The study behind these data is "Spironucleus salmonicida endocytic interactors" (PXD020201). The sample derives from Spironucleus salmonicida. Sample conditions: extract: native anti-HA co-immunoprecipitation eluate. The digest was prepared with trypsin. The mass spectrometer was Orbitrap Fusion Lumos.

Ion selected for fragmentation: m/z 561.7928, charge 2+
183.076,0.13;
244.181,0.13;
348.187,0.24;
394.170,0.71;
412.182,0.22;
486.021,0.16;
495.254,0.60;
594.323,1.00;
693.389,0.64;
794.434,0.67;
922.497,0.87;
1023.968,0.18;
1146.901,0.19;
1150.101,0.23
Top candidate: EAGATVVFSNK (secure)
Intensity explained: 73%
Organism: Spironucleus salmonicida
Observed mass: 1121.571 Da
Peak assignments: 183.076 is b2-H2O, 348.187 is y3, 412.182 is b5-H2O, 495.254 is y4, 594.323 is y5, 693.389 is y6, 794.434 is y7, 922.497 is y9